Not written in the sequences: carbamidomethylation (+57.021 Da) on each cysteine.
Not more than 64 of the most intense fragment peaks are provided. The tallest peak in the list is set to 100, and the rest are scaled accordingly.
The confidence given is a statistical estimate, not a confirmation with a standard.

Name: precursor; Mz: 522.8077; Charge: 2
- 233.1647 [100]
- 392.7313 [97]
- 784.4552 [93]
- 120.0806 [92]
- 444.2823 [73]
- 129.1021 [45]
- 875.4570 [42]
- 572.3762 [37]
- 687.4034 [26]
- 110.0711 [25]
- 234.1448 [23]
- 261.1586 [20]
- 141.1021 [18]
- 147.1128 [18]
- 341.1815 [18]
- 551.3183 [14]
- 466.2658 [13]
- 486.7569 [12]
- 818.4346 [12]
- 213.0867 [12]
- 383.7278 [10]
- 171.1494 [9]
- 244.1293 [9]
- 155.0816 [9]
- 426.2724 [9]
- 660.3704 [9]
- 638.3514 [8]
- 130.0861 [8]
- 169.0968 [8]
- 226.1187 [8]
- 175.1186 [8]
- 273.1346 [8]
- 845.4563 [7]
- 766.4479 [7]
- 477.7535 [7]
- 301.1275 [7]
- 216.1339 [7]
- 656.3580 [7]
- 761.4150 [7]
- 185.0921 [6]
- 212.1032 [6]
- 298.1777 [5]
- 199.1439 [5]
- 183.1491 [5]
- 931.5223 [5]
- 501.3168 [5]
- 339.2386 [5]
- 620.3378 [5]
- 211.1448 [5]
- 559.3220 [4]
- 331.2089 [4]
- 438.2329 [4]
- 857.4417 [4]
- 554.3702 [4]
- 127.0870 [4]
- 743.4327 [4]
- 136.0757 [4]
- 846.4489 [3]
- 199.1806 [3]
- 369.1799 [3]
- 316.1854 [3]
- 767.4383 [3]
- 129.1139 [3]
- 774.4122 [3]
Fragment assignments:
  147.11 y_1
  234.14 y_2
  444.28 y_4
  572.38 y_5
  687.40 y_6
  784.46 y_7
  392.73 y_7^2
  931.52 y_8
  466.27 y_8^2
  261.16 b_2
  129.10 y_1-18
  130.09 y_1-17
  216.13 y_2-18
  426.27 y_4-18
  554.37 y_5-18
  766.45 y_7-18
  383.73 y_7-18^2
  341.18 b_6-17^2
  233.16 a_2
  183.15 int. PI-28
  185.09 int. PD-28
  211.14 int. PI
  213.09 int. PD
  244.13 int. DK
  298.18 int. PIS
  339.24 int. KPI
  438.23 int. PDKP
  551.32 int. PDKPI
  638.35 int. PDKPIS
  120.08 imm(F)
First choice: IFPDKPISK
Chance of being right: 99%
Mods: none | Explained intensity: 74% | Cleavages seen: 7 of 8 | From protein: Large ribosomal subunit protein uL16 (rplP, Q1LI44) | Protein positions: 68-76 | Species: Cupriavidus metallidurans

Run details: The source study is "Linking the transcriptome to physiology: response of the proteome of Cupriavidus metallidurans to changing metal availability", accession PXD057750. Organism: Cupriavidus metallidurans CH34. Recorded for this sample: medium: Tris-buffered mineral salt medium with sodium gluconate. Proteolysis was carried out with trypsin. The fragmentation method was HCD, and the measurements were made on Orbitrap Exploris 480.